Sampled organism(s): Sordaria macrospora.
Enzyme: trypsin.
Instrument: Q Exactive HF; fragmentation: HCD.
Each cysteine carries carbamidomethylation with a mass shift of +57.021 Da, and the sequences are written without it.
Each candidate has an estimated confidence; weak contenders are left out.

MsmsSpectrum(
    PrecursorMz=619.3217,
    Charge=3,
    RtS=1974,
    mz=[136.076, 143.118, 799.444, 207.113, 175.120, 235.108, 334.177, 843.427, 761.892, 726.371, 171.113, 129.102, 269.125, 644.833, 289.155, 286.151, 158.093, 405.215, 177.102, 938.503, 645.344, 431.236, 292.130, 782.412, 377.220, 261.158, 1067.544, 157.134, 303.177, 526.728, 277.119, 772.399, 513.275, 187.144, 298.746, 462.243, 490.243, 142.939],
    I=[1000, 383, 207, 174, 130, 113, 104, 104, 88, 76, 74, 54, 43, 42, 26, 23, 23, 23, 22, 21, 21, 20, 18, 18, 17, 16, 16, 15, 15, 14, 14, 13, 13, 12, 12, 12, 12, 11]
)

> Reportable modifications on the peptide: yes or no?
No reportable modification.

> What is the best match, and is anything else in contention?
GIYAYGFERPSAIQQR
Match confidence: 99%

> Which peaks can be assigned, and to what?
  136.076 immonium Y
  143.118 a2
  799.444 y7
  207.113 YA-CO internal
  175.120 y1
  235.108 YA internal
  334.177 b3
  843.427 y14++
  761.892 y13++
  726.371 y12++
  171.113 b2
  644.833 y11++
  286.151 y2-NH3
  158.093 y1-NH3
  405.215 b4
  938.503 y8-NH3
  431.236 y3
  292.130 AYG internal
  782.412 y7-NH3
  377.220 a4
  1067.544 y9-NH3
  303.177 y2
  277.119 FE internal
  490.243 GFER internal

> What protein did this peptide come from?
ATP-dependent RNA helicase eIF4A (SMACR_00367, A0A8S8ZRD4), residues 38 to 53.

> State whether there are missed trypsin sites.
Zero.